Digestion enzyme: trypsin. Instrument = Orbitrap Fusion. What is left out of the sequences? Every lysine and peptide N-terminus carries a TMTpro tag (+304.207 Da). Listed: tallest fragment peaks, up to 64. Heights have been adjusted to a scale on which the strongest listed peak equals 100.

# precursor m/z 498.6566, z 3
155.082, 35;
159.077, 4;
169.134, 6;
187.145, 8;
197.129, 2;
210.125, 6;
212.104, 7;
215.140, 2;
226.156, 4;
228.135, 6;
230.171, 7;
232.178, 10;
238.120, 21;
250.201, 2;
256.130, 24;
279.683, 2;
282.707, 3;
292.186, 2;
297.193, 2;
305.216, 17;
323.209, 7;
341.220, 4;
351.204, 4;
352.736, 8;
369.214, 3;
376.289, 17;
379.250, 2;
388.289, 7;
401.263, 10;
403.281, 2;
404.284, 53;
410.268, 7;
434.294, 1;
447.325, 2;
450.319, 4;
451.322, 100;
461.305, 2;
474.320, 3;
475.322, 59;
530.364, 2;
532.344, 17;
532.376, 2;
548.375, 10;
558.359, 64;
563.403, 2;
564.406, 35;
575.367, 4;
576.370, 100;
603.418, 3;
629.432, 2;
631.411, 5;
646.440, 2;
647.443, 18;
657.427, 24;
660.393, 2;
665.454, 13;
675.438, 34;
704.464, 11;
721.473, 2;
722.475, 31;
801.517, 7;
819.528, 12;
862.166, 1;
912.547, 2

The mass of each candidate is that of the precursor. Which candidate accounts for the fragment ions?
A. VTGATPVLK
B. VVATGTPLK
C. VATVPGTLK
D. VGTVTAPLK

C, VATVPGTLK. Matched b and y ion counts: 4 for A, 7 for B, 11 for C and 5 for D.

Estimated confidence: 0.99
Identified fragments:
y1: 451.32
b3: 576.37
b3-H2O: 558.36
b2: 475.32
b1: 404.28
int(PG): 155.08
y2: 564.41
b4: 675.44
y4: 722.48
int(PGT): 256.13
b4-H2O: 657.43
int(PGT-H2O): 238.12
y3-H2O: 647.44
cleaved tag: 305.22
a1: 376.29
y3: 665.45
y5: 819.53
y4-H2O: 704.46
y5-H2O++: 401.26
a3: 548.38
int(TL-CO): 187.15
y4-H2O++: 352.74
y5++: 410.27
y5-H2O: 801.52
int(VP-CO): 169.13
int(GT): 159.08
y2++: 282.71
int(ATVP): 369.21
int(VP): 197.13
a2: 447.33
b7-H2O: 912.55
int(TL): 215.14
y1-NH3: 434.29